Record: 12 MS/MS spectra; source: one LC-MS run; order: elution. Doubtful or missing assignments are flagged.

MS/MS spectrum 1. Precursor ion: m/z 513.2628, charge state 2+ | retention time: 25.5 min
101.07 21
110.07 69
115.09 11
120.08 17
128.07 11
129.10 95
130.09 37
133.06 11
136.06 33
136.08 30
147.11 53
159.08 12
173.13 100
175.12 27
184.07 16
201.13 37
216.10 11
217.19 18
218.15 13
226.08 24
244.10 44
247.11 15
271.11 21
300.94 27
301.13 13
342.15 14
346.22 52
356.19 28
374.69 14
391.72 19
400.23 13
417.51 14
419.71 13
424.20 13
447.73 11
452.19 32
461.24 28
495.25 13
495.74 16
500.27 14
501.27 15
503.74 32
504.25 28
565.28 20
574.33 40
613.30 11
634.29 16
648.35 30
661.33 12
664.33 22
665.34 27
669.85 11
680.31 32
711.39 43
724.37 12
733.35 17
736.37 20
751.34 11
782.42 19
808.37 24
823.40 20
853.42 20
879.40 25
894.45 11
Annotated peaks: 147.11 [y1+ +K], 218.15 [y2+ +A], 346.22 [y4+ +AG], 461.24 [y5+ +D], 574.33 [y6+ +L], 711.39 [y7+ +H], 356.19 [y7++], 782.42 [y8+ +A], 391.72 [y8++], 244.10 [b2+ +S(fo)Q], 452.19 [b4+ +AH], 565.28 [b5+ +L], 680.31 [b6+ +D], 751.34 [b7+ +A], 808.37 [b8+ +G], 879.40 [b9+ +A], 129.10 [y1-H2O+], 130.09 [y1-NH3+], 201.13 [y2-NH3+], 226.08 [b2-H2O+], 216.10 [a2+], 424.20 [a4+], 504.25 [parent-H2O++], 101.07 [immonium Q], 110.07 [immonium H]
Suggested sequence: S(fo)QAHLDAGAK (prob. 45%); alternatively (fo)-SQAHLDAGAK (prob. 40%)

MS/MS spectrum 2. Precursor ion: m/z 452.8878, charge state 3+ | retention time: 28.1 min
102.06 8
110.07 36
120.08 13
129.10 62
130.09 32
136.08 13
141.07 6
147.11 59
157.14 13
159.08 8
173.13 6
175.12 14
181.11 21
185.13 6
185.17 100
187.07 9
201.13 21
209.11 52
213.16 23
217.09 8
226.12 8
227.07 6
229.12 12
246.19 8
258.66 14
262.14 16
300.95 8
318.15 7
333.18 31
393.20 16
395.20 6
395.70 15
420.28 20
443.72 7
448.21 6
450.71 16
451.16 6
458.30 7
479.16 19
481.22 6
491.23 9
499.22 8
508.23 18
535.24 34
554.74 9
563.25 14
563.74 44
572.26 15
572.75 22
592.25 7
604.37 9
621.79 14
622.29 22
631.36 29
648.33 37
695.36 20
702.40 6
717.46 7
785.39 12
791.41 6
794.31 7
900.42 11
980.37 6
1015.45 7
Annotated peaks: 147.11 [y1+ +K], 262.14 [y2+ +D], 333.18 [y3+ +A], 448.21 [y4+ +D], 535.24 [y5+ +S], 648.33 [y6+ +L], 785.39 [y7+ +H], 393.20 [y7++], 900.42 [y8+ +N(deam)], 450.71 [y8++], 1015.45 [y9+ +D], 508.23 [y9++], 572.75 [y10++ +E], 622.29 [y11++ +V], 213.16 [b2+ +IV], 129.10 [y1-H2O+], 130.09 [y1-NH3+], 499.22 [y9-H2O++], 563.74 [y10-H2O++], 185.17 [a2+], 159.08 [DA-CO internal], 173.13 [LS-CO internal], 187.07 [DA internal], 201.13 [LS internal], 229.12 [VE internal], 102.06 [immonium E], 110.07 [immonium H]
Suggested sequence: IVEDN(deam)HLSDADK (prob. 99%)
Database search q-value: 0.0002

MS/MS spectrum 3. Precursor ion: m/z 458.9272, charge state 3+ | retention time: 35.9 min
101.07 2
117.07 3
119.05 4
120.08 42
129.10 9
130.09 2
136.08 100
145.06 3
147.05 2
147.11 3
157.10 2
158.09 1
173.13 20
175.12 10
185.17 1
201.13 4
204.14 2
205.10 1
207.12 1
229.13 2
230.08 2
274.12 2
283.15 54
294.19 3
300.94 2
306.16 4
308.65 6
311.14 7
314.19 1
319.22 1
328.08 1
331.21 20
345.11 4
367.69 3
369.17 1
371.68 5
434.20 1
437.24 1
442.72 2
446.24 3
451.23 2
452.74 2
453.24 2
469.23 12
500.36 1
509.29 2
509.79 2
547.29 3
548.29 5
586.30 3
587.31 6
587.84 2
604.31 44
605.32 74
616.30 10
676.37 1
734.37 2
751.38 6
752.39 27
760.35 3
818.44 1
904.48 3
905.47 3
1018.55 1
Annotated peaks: 147.11 [y1+ +K], 204.14 [y2+ +G], 818.44 [y7+], 905.47 [y8+ +S], 1018.55 [y9+ +I], 509.79 [y9++], 587.84 [y11++ +GV], 201.13 [b2+ +TV], 129.10 [y1-H2O+], 130.09 [y1-NH3+], 173.13 [a2+], 453.24 [parent-NH3+++]
Suggested sequence: TVGVISEDKIQ(deam)GK (prob. 40%)

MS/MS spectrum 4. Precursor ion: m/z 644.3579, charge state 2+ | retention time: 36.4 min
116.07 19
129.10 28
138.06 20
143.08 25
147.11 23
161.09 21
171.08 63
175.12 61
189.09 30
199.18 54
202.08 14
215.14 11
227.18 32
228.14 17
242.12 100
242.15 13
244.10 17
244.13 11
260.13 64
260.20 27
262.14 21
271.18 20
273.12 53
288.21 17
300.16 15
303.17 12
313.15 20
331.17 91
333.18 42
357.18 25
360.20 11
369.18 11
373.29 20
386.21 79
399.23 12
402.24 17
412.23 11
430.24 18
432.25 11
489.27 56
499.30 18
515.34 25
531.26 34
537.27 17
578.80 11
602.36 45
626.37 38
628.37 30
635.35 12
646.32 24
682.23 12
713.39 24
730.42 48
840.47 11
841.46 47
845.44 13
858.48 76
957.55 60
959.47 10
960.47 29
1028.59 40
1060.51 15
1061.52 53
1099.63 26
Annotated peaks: 147.11 [y1+ +K], 262.14 [y2+ +D], 333.18 [y3+ +A], 432.25 [y4+ +V], 489.27 [y5+ +G], 602.36 [y6+ +L], 730.42 [y7+ +Q], 858.48 [y8+ +Q], 957.55 [y9+ +V], 1028.59 [y10+ +A], 1099.63 [y11+ +A], 189.09 [b2+ +ST], 260.13 [b3+ +A], 331.17 [b4+ +A], 430.24 [b5+ +V], 129.10 [y1-H2O+], 244.13 [y2-H2O+], 713.39 [y7-NH3+], 840.47 [y8-H2O+], 841.46 [y8-NH3+], 171.08 [b2-H2O+], 242.12 [b3-H2O+], 313.15 [b4-H2O+], 412.23 [b5-H2O+], 161.09 [a2+], 303.17 [a4+], 402.24 [a5+], 635.35 [parent-H2O++], 143.08 [AA internal], 228.14 [VQ internal], 242.15 [QL internal]
Suggested sequence: STAAVQQLGVADK (prob. 99%)
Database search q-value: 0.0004

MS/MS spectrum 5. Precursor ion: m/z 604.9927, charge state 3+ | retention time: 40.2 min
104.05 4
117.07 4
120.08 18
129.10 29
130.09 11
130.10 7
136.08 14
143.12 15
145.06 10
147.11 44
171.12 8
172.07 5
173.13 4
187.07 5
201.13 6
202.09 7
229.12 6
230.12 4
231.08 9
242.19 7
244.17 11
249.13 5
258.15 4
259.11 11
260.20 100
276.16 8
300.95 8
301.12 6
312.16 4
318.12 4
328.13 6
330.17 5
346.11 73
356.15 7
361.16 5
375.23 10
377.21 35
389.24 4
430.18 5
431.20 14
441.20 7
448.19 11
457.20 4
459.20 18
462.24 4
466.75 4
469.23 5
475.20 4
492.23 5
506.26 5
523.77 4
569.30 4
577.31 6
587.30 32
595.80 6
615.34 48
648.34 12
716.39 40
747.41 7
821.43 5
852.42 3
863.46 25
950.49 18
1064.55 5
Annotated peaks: 147.11 [y1+ +K], 506.26 [y6+], 648.34 [y8+ +AA], 747.41 [y9+ +V], 171.12 [b2+ +AV], 1064.55 [b10+], 129.10 [y1-H2O+], 130.09 [y1-NH3+], 523.77 [b10-H2O++], 143.12 [a2+]
Suggested sequence: AVEETGHNILVAASAGSGK at M+2 (prob. 50%)

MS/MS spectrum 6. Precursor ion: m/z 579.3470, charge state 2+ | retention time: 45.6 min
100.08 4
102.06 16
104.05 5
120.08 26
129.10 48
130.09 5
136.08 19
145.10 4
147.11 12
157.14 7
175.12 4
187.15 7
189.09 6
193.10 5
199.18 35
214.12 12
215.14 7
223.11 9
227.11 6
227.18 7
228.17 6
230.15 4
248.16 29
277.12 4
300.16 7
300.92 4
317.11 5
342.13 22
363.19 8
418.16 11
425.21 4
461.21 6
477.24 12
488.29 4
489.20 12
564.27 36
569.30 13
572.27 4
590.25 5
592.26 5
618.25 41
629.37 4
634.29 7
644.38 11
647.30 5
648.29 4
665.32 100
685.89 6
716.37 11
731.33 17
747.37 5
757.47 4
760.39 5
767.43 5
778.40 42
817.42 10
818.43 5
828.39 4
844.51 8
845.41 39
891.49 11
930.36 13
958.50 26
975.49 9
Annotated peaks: 147.11 [y1+ +K], 488.29 [y5+], 644.38 [y7+ +GV], 757.47 [y8+ +I], 844.51 [y9+ +S], 214.12 [b3+ +GGV], 129.10 [y1-H2O+], 130.09 [y1-NH3+]
Suggested sequence: GGVVSIGVINGGK at M+1 (prob. 70%)

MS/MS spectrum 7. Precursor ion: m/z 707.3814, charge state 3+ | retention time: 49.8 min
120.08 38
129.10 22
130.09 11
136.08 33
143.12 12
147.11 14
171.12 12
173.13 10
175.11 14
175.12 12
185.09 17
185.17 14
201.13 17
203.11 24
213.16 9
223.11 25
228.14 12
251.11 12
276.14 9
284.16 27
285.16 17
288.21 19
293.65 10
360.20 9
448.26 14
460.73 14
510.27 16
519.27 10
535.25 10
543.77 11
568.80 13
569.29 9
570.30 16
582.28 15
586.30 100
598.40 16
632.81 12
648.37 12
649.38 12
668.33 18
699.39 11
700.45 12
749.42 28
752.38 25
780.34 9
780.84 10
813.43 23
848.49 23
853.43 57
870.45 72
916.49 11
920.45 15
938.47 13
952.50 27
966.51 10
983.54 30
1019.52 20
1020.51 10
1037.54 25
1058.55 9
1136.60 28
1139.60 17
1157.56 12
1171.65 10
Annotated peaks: 175.12 [y1+ +R], 360.20 [y3+ +NA], 586.30 [y5+ +PE], 293.65 [y5++], 699.39 [y6+ +L], 813.43 [y7+ +N], 870.45 [y8+ +G], 983.54 [y9+ +I], 938.47 [b9+], 1037.54 [b10+ +V], 519.27 [b10++], 1136.60 [b11+ +V], 568.80 [b11++], 853.43 [y8-NH3+], 966.51 [y9-NH3+], 920.45 [b9-H2O+], 460.73 [b9-H2O++], 1019.52 [b10-H2O+], 1020.51 [b10-NH3+], 510.27 [b10-H2O++], 143.12 [GI-CO internal], 171.12 [GI internal], 185.17 [VI-CO internal], 213.16 [VI internal], 228.14 [NL internal], 285.16 [IGN internal]
Suggested sequence: AGIIHNNMSVVIGNLPENAR at M+1 (prob. 90%)
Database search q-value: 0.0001

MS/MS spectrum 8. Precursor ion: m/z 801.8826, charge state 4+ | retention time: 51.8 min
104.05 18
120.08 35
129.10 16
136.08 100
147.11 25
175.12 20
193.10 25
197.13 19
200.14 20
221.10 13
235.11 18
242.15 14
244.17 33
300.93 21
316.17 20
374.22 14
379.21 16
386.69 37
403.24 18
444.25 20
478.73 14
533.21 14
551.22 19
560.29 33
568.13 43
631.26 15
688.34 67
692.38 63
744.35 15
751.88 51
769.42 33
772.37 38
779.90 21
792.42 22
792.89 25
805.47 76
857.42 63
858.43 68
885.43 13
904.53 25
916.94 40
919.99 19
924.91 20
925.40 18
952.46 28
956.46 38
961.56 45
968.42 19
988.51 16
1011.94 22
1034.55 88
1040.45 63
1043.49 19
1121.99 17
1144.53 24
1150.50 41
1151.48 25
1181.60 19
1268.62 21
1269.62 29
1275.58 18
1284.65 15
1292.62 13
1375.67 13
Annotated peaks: 175.12 [y1+ +R], 374.22 [y4+ +GAA], 560.29 [y6+ +GE], 772.37 [y8+ +PD], 386.69 [y8++], 956.46 [y10+ +PS], 478.73 [y10++], 1043.49 [y11+ +S], 1144.53 [y12+ +T], 1275.58 [y13+ +M], 924.91 [y18++], 968.42 [y19++ +S], 1011.94 [y20++ +S], 1040.45 [y21++ +G], 1121.99 [y22++ +Y], 1150.50 [y23++ +G], 379.21 [b4+], 692.38 [b7+ +LAE], 805.47 [b8+ +L], 904.53 [b9+ +V], 961.56 [b10+ +G], 193.10 [GY-CO internal], 221.10 [GY internal], 235.11 [AY internal], 104.05 [immonium M], 136.08 [immonium Y]
Suggested sequence: GAHILAELVGYGSSSDAYHMTSPSPDGEGAAR at M+1 (prob. 98%)
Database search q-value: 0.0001

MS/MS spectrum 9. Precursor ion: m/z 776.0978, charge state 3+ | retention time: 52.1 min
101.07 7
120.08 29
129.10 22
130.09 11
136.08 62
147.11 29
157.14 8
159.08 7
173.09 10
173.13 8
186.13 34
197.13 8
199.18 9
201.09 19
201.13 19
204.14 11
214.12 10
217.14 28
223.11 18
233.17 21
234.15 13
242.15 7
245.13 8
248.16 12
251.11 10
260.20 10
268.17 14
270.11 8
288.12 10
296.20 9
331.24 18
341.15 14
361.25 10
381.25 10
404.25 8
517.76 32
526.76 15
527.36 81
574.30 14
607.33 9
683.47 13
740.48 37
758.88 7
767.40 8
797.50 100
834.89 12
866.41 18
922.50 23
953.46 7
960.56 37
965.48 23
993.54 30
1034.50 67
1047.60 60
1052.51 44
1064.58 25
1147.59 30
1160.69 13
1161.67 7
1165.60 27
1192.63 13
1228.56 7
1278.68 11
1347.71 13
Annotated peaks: 147.11 [y1+ +K], 260.20 [y2+ +L], 331.24 [y3+ +A], 527.36 [y5+ +PV], 740.48 [y8+ +GGV], 797.50 [y9+ +G], 960.56 [y10+ +Y], 1047.60 [y11+ +S], 1160.69 [y12+ +I], 242.15 [b3+ +AAV], 607.33 [b6+ +VHE], 866.41 [b9+ +GSD], 965.48 [b10+ +V], 1052.51 [b11+ +S], 526.76 [b11++], 1165.60 [b12+ +I], 1278.68 [b13+ +I], 129.10 [y1-H2O+], 130.09 [y1-NH3+], 1034.50 [b11-H2O+], 517.76 [b11-H2O++], 1147.59 [b12-H2O+], 574.30 [b12-H2O++], 1347.71 [b14-H2O+], 173.13 [SI-CO internal], 197.13 [VP internal], 201.13 [SI internal], 214.12 [GGV internal], 223.11 [SY-CO internal], 251.11 [SY internal], 268.17 [PVA internal], 296.20 [VPV internal], 381.25 [PVAL internal], 136.08 [immonium Y]
Suggested sequence: AAVVHEGSDVSIISYGGGVPVALK at M+1 (prob. 99%)
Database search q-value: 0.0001

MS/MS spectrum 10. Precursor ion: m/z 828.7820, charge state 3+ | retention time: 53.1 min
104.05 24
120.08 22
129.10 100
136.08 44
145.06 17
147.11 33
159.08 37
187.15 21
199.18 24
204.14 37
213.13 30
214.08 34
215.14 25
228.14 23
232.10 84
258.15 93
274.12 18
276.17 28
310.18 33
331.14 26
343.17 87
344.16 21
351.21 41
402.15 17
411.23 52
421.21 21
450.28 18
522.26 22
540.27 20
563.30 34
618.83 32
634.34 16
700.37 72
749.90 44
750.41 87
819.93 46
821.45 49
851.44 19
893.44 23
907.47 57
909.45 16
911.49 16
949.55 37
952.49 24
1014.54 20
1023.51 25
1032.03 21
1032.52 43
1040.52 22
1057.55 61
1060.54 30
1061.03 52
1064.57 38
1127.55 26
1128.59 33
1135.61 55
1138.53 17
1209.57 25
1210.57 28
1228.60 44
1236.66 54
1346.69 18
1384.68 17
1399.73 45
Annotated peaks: 147.11 [y1+ +K], 204.14 [y2+ +G], 1057.55 [y10+], 1128.59 [y11+ +A], 907.47 [y17++], 1014.54 [y19++ +TI], 228.14 [b2+ +LN], 343.17 [b3+ +D], 129.10 [y1-H2O+], 1040.52 [y10-NH3+], 540.27 [b5-NH3+], 136.08 [immonium Y]
Suggested sequence: LNDITILEN(deam)QSLAPYAHTQVGGK at M+1 (prob. 60%); alternatively LNDITILENQ(deam)SLAPYAHTQVGGK at M+1 (prob. 15%); alternatively LNDITILENQSLAPYAHTQVGGK at M+2 (prob. 15%)

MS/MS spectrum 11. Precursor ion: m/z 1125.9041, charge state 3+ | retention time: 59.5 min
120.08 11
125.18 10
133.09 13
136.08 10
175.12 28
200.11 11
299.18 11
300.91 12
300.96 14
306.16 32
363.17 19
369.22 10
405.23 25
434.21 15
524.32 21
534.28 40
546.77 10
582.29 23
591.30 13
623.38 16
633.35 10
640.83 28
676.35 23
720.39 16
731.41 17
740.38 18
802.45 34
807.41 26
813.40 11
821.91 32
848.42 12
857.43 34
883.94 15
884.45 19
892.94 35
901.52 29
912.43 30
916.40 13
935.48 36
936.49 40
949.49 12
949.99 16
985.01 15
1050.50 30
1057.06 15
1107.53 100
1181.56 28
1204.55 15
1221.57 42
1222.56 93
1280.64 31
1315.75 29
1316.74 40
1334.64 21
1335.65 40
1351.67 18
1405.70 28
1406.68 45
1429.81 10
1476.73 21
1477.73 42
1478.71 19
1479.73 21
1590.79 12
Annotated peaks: 175.12 [y1+ +R], 306.16 [y2+ +M], 405.23 [y3+ +V], 534.28 [y4+ +E], 633.35 [y5+ +V], 720.39 [y6+ +S], 807.41 [y7+ +S], 935.48 [y8+ +Q], 1050.50 [y9+ +D], 1107.53 [y10+ +G], 1222.56 [y11+ +N(deam)], 1335.65 [y12+ +L], 1406.68 [y13+ +A], 1477.73 [y14+ +A], 1590.79 [y15+ +I], 912.43 [b8+], 1181.56 [b11+ +PTA], 591.30 [b11++], 1280.64 [b12+ +V], 640.83 [b12++], 1351.67 [b13+ +A], 676.35 [b13++], 1479.73 [b14+ +Q], 740.38 [b14++], 821.91 [b15++ +Y], 857.43 [b16++ +A], 892.94 [b17++ +A], 949.49 [b18++ +I], 985.01 [b19++ +A], 1204.55 [y11-H2O+], 546.77 [b10-H2O++], 582.29 [b11-H2O++], 1334.64 [b13-NH3+], 813.40 [b15-NH3++], 848.42 [b16-H2O++], 883.94 [b17-H2O++], 884.45 [b17-NH3++], 1476.73 [b29-H2O++], 200.11 [AQ internal], 299.18 [VAQ internal], 363.17 [AQY internal], 369.22 [PTAV internal], 434.21 [AQYA internal], 136.08 [immonium Y], 949.99 [b18++ isotope]
Suggested sequence: LLDHMTSNPTAVAQYAAIAALN(deam)GDQSSVEVMR at M+1 (prob. 75%); alternatively LLDHMTSNPTAVAQYAAIAALNGDQSSVEVMR at M+2 (prob. 10%)

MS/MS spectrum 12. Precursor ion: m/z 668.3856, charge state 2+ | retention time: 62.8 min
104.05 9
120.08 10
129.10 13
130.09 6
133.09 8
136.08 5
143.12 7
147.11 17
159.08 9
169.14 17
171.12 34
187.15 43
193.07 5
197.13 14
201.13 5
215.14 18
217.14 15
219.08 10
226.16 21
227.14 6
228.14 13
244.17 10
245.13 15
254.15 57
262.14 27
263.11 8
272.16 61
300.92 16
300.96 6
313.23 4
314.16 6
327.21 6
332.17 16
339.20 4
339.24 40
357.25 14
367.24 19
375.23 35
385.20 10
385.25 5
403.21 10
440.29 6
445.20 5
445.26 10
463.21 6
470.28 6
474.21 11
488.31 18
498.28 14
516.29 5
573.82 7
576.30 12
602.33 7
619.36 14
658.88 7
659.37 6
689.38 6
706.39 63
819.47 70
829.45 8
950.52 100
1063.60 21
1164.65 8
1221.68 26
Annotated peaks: 147.11 [y1+ +K], 262.14 [y2+ +D], 375.23 [y3+ +L], 488.31 [y4+ +I], 619.36 [y5+ +M], 706.39 [y6+ +S], 819.47 [y7+ +L], 950.52 [y8+ +M], 1063.60 [y9+ +I], 1164.65 [y10+ +T], 1221.68 [y11+ +G], 171.12 [b2+ +IG], 272.16 [b3+ +T], 385.25 [b4+ +I], 516.29 [b5+ +M], 129.10 [y1-H2O+], 130.09 [y1-NH3+], 602.33 [y5-NH3+], 573.82 [y10-H2O++], 254.15 [b3-H2O+], 367.24 [b4-H2O+], 498.28 [b5-H2O+], 829.45 [b8-H2O+], 143.12 [a2+], 244.17 [a3+], 357.25 [a4+], 658.88 [parent-H2O++], 659.37 [parent-NH3++], 159.08 [GT internal], 187.15 [TI-CO internal], 197.13 [TI-H2O internal], 201.13 [LS internal], 215.14 [TI internal], 217.14 [IM-CO internal], 219.08 [SM internal], 245.13 [IM internal], 314.16 [MLS-H2O internal], 332.17 [MLS internal], 403.21 [GTIM internal], 445.26 [IMLS internal], 463.21 [MLSM internal], 104.05 [immonium M]
Suggested sequence: IGTIMLSMILDK at M+1 (prob. 99%)
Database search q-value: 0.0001

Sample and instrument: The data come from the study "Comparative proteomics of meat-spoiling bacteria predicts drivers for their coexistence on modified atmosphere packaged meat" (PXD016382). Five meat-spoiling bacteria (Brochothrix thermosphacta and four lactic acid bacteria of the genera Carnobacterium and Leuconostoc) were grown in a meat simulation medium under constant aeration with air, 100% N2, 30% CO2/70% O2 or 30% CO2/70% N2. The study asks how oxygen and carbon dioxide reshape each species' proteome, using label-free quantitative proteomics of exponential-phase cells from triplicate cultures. Conditions of this sample: material: bacterial cells; medium: meat simulation medium; time: exponential growth phase. enzyme=trypsin. Note that the data were acquired on Q Exactive HF-X with HCD fragmentation.